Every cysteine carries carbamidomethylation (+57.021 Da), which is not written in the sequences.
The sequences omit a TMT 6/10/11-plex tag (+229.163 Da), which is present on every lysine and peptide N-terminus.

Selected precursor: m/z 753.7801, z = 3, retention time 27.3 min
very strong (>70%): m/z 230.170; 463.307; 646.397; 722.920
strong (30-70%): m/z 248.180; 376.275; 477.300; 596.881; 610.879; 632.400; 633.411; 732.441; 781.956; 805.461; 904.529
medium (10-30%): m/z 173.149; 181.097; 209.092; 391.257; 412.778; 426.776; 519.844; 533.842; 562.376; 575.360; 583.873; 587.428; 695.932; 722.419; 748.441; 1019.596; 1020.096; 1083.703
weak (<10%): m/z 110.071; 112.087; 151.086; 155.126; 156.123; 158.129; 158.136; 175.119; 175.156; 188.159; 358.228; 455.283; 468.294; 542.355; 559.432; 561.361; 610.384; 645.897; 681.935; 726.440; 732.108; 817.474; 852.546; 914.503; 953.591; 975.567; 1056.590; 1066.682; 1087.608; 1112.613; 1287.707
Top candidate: KHGATIM[Oxidation]AAVGDAVSK
Certainty: good, 90%
Mods: oxidation on M7
Molecular formula: C90[13C]12H174N23[15N]3O28S
Calculated mass: 2258.3025 Da
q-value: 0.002
Organism: Oreochromis niloticus
Residues whose order the peaks leave open: H2-G3, M7-A8
Peak assignments: 110.071 [immonium H], 230.170 [cleaved tag], 376.275 [y1], 391.257 [b3++], 426.776 [b4++], 463.307 [y2], 468.294 [b5-H2O++], 477.300 [b5++], 533.842 [b6++], 559.432 [a1], 562.376 [y3], 587.428 [b1], 633.411 [y4], 732.441 [parent-CH4SO+++], 748.441 [y5], 805.461 [y6], 852.546 [b4], 904.529 [y7], 953.591 [b5], 975.567 [y8], 1066.682 [b6]

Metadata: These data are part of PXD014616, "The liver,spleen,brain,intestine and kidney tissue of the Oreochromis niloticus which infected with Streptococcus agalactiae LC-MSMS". Species: Oreochromis niloticus niloticus. The sample: fraction: 10. The proteins underwent trypsin digestion. The fragmentation method was HCD, and the measurements were made on Q Exactive.